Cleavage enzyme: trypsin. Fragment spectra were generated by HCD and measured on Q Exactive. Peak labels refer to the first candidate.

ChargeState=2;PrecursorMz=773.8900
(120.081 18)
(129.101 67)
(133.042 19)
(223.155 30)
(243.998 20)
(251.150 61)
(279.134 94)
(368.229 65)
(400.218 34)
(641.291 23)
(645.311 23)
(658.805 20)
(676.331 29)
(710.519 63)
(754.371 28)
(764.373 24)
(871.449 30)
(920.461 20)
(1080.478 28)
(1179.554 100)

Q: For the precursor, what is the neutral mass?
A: 1545.765 Da, from (m/z − 1.00728) × 2.

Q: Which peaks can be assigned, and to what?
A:
120.081,F immonium
133.042,C(cam) immonium
223.155,int. HL-CO
251.150,int. HL
368.229,y(3)
400.218,b(4)
641.291,int. PFC(cam)VH
658.805,b(11)++
676.331,b(6)
754.371,int. PFC(cam)VHL
871.449,y(7)
920.461,b(8)
1080.478,b(9)
1179.554,b(10)

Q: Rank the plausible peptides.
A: KGVDEFPFC(cam)VHLV
Estimated confidence: 99%
Other candidates: none in contention

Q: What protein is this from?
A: Large ribosomal subunit protein uL16x (RPL10C, Q93W22), residues 41 to 53 (other genes whose proteins hold it: 4).

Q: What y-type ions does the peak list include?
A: y3 and y7.

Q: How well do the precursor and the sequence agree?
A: The computed m/z is 773.8898; the error is therefore +0.3 ppm.

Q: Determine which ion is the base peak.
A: That's b(10) at m/z 1179.554, in other words the first 10 residues (KGVDEFPFCV), charge 1+.